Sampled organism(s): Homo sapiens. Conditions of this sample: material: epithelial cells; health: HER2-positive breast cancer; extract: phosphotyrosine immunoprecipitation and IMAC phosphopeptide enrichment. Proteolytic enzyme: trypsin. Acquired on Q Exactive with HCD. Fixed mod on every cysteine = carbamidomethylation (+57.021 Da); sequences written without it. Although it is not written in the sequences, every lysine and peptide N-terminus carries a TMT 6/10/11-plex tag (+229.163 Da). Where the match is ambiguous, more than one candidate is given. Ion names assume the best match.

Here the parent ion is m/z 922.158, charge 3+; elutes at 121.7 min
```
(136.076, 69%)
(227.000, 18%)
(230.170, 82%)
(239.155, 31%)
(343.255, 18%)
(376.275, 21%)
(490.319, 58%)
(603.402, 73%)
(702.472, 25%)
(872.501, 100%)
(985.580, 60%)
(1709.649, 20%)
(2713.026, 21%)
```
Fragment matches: y1 376.275, y2 490.319, y3 603.402, y4 702.472, b1 343.255, b6 872.501, b7 985.580, imm(Y) 136.076, whole tag 230.170
Proposed sequence: LINSSQLLY(ph)QEYSDVVLNK
How sure: 45%
Also possible: LINSSQLLYQEY(ph)SDVVLNK - 35%; LINSSQLLYQEYS(ph)DVVLNK - 5%
The site of the modification is ambiguous.